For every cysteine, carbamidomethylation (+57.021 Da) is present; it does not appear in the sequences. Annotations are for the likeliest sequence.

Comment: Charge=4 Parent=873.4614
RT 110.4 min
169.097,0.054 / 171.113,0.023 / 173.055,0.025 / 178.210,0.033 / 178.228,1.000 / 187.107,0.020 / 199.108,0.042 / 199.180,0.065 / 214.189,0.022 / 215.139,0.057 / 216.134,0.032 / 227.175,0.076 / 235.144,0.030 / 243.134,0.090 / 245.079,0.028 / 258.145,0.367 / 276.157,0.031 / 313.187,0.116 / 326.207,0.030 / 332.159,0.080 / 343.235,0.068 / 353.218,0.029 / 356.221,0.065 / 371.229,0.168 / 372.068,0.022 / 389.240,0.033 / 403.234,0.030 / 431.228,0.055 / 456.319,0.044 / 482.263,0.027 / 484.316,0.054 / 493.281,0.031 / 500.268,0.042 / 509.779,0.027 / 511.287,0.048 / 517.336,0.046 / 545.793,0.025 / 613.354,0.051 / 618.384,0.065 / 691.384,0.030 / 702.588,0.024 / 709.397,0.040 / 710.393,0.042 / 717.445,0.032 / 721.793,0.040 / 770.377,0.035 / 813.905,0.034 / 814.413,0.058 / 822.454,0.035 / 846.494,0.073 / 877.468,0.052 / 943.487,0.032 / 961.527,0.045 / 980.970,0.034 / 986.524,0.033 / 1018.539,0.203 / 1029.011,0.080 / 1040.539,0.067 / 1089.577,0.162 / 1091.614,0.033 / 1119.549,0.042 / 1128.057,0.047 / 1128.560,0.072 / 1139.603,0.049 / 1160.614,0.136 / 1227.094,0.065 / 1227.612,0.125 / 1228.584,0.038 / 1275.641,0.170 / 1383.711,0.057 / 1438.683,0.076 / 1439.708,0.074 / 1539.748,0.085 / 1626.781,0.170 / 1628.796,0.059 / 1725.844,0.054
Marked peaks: 276.157 y2, 389.240 y3, 517.336 y4, 618.384 y5, 717.445 y6, 846.494 y7, 961.527 y8, 1018.539 y9, 509.779 y9 2+, 1089.577 y10, 1160.614 y11, 1275.641 y12, 1438.683 y13, 1539.748 y14, 770.377 y14 2+, 1626.781 y15, 813.905 y15 2+, 1725.844 y16, 1029.011 y19 2+, 1128.057 y21 2+, 1227.094 y23 2+, 258.145 b3, 371.229 b4, 484.316 b5, 613.354 b6, 1119.549 y21-NH3 2+, 353.218 b4-H2O, 709.397 b14-NH3 2+, 343.235 a4, 456.319 a5, 169.097 int(PA), 171.113 int(GL), 173.055 int(GD), 187.107 int(VS), 199.108 int(PT), 199.180 int(LL-CO), 215.139 int(LE-CO), 216.134 int(SK), 227.175 int(LL), 243.134 int(LE), 313.187 int(PSK), 332.159 int(PAY), 431.228 int(PAYV), 511.287 int(PSKPT), 814.413 y15 2+ isotope, 1128.560 y21 2+ isotope
Peptide candidates:
- SGLLLELPSKPTPTPAYVSTYDAAGDEVTKLEK: 0.99
Modifications: none; Elemental formula: C157H252N36O53; Bond coverage: 22 of 32; Residues whose order the peaks leave open: S1-L3, L7-K10, P11-T12, P13-T14, P15-Y17, E32-K33

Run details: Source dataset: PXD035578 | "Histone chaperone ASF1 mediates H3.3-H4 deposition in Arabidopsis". The biological source of the sample is Arabidopsis thaliana. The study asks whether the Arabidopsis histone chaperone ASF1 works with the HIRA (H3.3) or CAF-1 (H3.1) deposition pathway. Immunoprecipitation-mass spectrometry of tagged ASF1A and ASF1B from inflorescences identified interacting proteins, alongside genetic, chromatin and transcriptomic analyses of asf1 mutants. Conditions of this sample: strain: Col-0; method: IP-MS, 140 min gradient, Orbitrap. Digestion of the proteins employed trypsin. Fragmentation method: HCD.